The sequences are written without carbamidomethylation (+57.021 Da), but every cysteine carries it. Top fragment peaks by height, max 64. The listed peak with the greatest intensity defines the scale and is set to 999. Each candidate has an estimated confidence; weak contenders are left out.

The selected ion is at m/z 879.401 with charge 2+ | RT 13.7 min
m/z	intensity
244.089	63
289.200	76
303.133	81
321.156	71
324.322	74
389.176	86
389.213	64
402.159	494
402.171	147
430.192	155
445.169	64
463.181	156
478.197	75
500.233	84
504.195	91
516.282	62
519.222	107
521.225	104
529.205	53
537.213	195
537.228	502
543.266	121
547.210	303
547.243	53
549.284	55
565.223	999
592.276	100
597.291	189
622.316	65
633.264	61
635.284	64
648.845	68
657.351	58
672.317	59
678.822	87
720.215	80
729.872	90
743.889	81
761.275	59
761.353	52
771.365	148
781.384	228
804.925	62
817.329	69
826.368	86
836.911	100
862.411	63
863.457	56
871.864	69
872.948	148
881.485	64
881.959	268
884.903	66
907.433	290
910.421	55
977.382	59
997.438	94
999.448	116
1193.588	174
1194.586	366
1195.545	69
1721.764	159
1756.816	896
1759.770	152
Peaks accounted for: y6 781.38 | y7 +E 910.42 | y10 +PVS 1193.59 | y10 2+ 597.29 | y11 2+ +Y 678.82 | y13 2+ +QG 771.37 | b4 402.16 | b5 +Y 565.22 | b7 +PV 761.35 | b5-H2O 547.21 | a5 537.23
First choice: DTQGYPVSETNYDIR
Confidence: strong, 90%
Modified residues: none; Intensity explained: 35%; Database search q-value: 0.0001; Species: Saccharomyces cerevisiae; Neutral mass: 1756.787 Da; Order not shown by the fragments: D1-T2, Q3-G4, P6-V7, T10-R15

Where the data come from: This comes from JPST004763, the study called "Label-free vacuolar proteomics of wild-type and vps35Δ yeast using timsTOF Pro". The biological source of the sample is Saccharomyces cerevisiae. Sample details: strain: BY4741; material: isolated vacuoles; genotype: vps35 deletion; time: stationary phase. Protease for the digest: trypsin. The mass spectrometer was timsTOF Pro.